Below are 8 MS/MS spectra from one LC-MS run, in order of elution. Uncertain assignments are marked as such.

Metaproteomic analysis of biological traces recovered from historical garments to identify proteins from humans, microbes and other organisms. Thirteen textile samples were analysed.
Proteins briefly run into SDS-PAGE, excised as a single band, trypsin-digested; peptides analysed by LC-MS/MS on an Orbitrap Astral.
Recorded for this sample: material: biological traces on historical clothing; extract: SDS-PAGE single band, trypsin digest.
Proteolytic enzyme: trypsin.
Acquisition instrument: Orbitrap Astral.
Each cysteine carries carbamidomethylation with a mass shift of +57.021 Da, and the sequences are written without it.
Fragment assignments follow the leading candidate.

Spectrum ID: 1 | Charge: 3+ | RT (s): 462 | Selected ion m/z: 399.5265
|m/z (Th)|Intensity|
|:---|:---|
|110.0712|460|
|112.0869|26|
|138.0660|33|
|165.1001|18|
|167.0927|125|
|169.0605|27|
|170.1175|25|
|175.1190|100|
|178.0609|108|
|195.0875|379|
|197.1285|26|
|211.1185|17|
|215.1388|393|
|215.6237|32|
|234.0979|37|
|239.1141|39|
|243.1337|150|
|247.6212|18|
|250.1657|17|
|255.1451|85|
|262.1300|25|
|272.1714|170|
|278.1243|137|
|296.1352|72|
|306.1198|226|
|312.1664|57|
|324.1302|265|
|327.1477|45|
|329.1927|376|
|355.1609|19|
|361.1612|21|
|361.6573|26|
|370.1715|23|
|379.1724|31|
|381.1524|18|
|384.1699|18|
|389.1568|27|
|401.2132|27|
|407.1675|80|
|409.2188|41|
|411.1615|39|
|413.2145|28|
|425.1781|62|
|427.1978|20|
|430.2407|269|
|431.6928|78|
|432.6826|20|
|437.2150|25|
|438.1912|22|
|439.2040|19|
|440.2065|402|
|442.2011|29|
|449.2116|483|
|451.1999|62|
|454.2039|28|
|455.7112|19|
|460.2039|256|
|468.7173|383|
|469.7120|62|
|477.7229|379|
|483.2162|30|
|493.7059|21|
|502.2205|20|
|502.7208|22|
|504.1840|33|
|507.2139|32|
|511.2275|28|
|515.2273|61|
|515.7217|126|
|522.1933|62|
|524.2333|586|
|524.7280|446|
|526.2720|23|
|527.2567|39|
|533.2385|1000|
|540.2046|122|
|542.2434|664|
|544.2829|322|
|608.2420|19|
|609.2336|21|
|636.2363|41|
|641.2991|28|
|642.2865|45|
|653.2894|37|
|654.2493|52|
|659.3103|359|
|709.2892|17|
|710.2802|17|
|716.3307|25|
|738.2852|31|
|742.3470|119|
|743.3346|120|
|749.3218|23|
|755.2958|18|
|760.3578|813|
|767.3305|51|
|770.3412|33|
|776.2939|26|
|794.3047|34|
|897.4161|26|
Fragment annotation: nothing assigned
Top candidate: none found
Observed mass: 1195.558 Da

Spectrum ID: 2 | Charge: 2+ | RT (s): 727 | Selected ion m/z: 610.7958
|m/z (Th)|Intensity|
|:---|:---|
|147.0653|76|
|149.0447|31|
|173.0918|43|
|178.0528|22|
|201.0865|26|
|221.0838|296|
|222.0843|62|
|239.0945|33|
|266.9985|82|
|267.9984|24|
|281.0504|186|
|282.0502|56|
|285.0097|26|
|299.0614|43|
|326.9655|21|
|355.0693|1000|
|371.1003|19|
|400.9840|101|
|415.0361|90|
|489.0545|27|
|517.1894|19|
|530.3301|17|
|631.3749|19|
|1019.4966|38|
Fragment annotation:
a2 173.0918
y10 1019.4966
b2 201.0865
y6 631.3749
y5 530.3301
Top candidate: AEDGSETALQAK selected as M+1
Confidence: 80%
Observed mass: 1219.577 Da (M+1 peak)

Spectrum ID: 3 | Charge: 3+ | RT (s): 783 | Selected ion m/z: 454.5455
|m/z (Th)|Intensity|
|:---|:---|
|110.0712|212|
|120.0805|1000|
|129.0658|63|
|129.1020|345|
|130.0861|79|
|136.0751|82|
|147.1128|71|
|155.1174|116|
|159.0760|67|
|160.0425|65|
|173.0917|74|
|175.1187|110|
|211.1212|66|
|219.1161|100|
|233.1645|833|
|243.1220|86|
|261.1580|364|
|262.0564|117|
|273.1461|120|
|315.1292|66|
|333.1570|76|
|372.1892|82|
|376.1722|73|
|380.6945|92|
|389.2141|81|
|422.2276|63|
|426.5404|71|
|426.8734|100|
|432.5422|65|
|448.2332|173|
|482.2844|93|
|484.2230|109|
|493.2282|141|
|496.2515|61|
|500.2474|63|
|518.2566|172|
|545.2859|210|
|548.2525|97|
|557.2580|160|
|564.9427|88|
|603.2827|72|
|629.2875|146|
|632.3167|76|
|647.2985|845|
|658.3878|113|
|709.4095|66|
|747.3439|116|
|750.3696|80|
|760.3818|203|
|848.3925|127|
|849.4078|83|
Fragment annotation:
H immonium 110.0712
y4 545.2859
y3 448.2332
y10 2+ 557.2580
y8 2+ 493.2282
y7 848.3925
y4 2+ 273.1461
y6 747.3439
y1 175.1187
y8-H2O 2+ 484.2230
a2 219.1161
y10-H2O 2+ 548.2525
y5 632.3167
precursor-CH4SO 3+ 432.5422
Top candidate: M(ox)VGAHTDSPCLR selected as M+2
Confidence: 99%
Monoisotopic mass: 1358.6071 Da; Intensity explained: 23%; Cleavages seen: 8 of 11; Observed mass: 1360.615 Da (M+2 peak)

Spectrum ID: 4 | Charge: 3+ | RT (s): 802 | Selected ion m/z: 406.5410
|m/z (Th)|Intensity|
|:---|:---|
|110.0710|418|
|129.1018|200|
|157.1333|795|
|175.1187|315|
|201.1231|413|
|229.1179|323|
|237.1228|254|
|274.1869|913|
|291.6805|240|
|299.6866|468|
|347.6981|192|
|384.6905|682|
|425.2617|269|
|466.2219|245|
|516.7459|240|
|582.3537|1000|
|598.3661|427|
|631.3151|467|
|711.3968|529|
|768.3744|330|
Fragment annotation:
y2 274.1869
a2 157.1333
y7 2+ 384.6905
y6 631.3151
H immonium 110.0710
y7 768.3744
y1 175.1187
y8 2+ 466.2219
y9 2+ 516.7459
Top candidate: ALTYHGANDVR selected as M+1
Confidence: 99%
Monoisotopic mass: 1215.5996 Da; Intensity explained: 51%; Cleavages seen: 6 of 10; Observed mass: 1216.601 Da (M+1 peak)

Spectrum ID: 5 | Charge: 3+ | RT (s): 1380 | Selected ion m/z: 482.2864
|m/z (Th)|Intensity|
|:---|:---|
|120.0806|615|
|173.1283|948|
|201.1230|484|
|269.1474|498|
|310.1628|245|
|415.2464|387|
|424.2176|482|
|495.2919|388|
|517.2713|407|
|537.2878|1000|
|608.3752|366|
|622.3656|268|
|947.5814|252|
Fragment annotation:
y4 537.2878
a2 173.1283
y4 2+ 269.1474
b2 201.1230
int(PAQVV) 495.2919
y11 3+ 415.2464
int(PAQVVL) 608.3752
y11 2+ 622.3656
y8 947.5814
Top candidate: SLPAQVVLVPHRQ selected as M+1
Confidence: 45%
Other possibilities: SLPAQVVLVPHQR selected as M+1 - 30%
Observed mass: 1443.837 Da (M+1 peak)

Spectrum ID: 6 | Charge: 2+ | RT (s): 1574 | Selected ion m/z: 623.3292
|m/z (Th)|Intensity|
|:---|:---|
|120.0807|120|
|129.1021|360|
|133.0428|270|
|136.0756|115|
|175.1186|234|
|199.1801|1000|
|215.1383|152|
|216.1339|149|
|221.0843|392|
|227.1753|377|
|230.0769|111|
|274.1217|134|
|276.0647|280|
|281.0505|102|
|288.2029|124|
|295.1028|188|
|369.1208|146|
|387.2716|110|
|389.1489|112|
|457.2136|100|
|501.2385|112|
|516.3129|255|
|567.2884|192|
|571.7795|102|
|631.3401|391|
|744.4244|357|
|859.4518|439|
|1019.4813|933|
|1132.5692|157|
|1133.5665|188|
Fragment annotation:
a2 199.1801
y8 1019.4813
y7 859.4518
y5 631.3401
b2 227.1753
y6 744.4244
int(CD) 276.0647
C(cam) immonium 133.0428
y4 516.3129
y1 175.1186
y9 isotope 1133.5665
y9 1132.5692
int(LC) 274.1217
y2 288.2029
y8-H2O 2+ 501.2385
int(LCD) 389.1489
y3 387.2716
Top candidate: ILCDIDEVIR
Confidence: 99%
Monoisotopic mass: 1244.6435 Da; Intensity explained: 71%; Cleavages seen: 9 of 9; Observed mass: 1244.644 Da

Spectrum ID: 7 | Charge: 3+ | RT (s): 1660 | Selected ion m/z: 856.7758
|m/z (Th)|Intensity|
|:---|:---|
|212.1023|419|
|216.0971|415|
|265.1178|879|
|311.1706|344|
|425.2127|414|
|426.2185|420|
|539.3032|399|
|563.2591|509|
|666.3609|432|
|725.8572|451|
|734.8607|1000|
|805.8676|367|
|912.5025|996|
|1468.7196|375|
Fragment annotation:
y13 2+ 734.8607
y7 912.5025
y13-H2O 2+ 725.8572
y3 426.2185
int(SQ) 216.0971
y4 539.3032
y13 1468.7196
Top candidate: ESQTLVLAVGTPGDDATPYIIHNR selected as M+1
Confidence: 30%
Other possibilities: ESQTLVLAVGTPGDDATPYLIHNR selected as M+1 - 30%
Observed mass: 2567.306 Da (M+1 peak)

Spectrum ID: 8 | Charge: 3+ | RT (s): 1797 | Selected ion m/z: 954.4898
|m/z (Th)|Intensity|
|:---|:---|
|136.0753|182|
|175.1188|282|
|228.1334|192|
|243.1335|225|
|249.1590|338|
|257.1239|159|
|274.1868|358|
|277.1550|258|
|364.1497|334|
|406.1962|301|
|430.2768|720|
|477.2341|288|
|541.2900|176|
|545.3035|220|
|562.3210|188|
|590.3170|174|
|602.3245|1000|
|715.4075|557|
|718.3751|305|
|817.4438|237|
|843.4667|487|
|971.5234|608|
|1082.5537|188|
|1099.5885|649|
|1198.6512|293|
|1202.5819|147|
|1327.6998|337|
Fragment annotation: nothing assigned
Top candidate: unassigned
Observed mass: 2860.448 Da